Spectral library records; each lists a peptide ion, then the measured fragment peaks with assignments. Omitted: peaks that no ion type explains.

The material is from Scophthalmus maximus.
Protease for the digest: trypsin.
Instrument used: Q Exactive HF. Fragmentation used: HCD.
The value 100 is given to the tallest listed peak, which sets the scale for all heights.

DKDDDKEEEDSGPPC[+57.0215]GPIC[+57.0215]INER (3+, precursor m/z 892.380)
175.119, 6 <y1> / 226.119, 6 <b2-H2O> / 359.157, 4 <b3> / 418.205, 9 <y3> / 451.231, 6 <y7++>
474.183, 4 <b4> / 531.291, 6 <y4> / 589.209, 6 <b5> / 608.284, 13 <y10++> / 610.237, 4 <b10++>
656.811, 100 <y11++> / 673.257, 6 <b12-H2O++> / 682.262, 7 <b12++> / 685.320, 13 <y12++> / 691.320, 19 <y5>
717.299, 5 <b6> / 721.779, 7 <b13-H2O++> / 730.788, 14 <b13++> / 828.338, 4 <b7-H2O> / 859.336, 5 <b15++>
886.705, 9 <precursor-NH3+++> / 901.457, 26 <y7> / 958.479, 33 <y8> / 975.387, 4 <b8> / 1104.434, 5 <b9>
1118.510, 14 <y9> / 1215.564, 54 <y10> / 1219.466, 5 <b10> / 1306.496, 9 <b11> / 1312.614, 6 <y11>
1345.509, 8 <b12-H2O> / 1363.516, 34 <b12>
Estimated confidence: 0.99

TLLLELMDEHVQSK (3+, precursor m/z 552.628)
110.071, 7 <imm H> / 129.102, 12 <y1-H2O> / 147.113, 11 <y1> / 187.144, 100 <a2> / 197.129, 7 <b2-H2O>
199.181, 23 <internal LL-CO> / 215.139, 56 <b2> / 227.176, 15 <internal LL> / 243.135, 19 <internal LE> / 356.219, 17 <internal LLE>
362.202, 7 <y3> / 543.770, 10 <y9++> / 599.283, 15 <y10-H2O++> / 608.287, 17 <y10++> / 664.831, 16 <y11++>
709.367, 8 <y6-H2O> / 721.377, 8 <y12++> / 721.878, 9 <y12++ M+1> / 842.408, 21 <y7> / 973.446, 17 <y8>
1086.535, 11 <y9> / 1215.568, 8 <y10>
Estimated confidence: 0.99

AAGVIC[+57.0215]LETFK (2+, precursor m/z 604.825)
115.086, 28 <a2> / 120.081, 14 <imm F> / 129.102, 52 <y1-H2O> / 130.086, 8 <y1-NH3> / 143.081, 30 <b2>
147.113, 14 <y1> / 185.165, 23 <internal VI-CO> / 200.103, 43 <b3> / 213.160, 22 <internal VI> / 228.135, 8 <internal AGV>
271.176, 45 <a4> / 274.122, 7 <internal IC[+57.0215]> / 294.182, 7 <y2> / 299.172, 25 <b4> / 395.229, 13 <y3>
455.738, 10 <y7++> / 524.272, 11 <y4> / 637.355, 15 <y5> / 797.387, 66 <y6> / 910.471, 100 <y7>
1009.547, 7 <y8> / 1066.560, 39 <y9>
Estimated confidence: 0.90

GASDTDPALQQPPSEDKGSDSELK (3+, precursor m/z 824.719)
129.066, 21 <b2> / 203.067, 8 <internal SD> / 216.098, 10 <b3> / 257.126, 9 <internal QQ> / 260.198, 6 <y2>
331.122, 11 <b4> / 410.242, 16 <internal PALQ> / 432.171, 13 <b5> / 476.273, 7 <y4> / 529.189, 13 <b6-H2O>
538.303, 25 <internal PALQQ> / 547.200, 14 <b6> / 694.829, 53 <y13++> / 749.865, 7 <y14-H2O++> / 750.348, 17 <y14-NH3++>
814.380, 10 <y15-NH3++> / 819.040, 9 <precursor-NH3+++> / 822.891, 7 <y15++> / 828.372, 8 <b9> / 879.436, 11 <y16++>
914.950, 7 <y17++> / 963.476, 100 <y18++> / 1020.984, 12 <y19++> / 1291.614, 7 <y12> / 1388.668, 48 <y13>
Estimated confidence: 0.99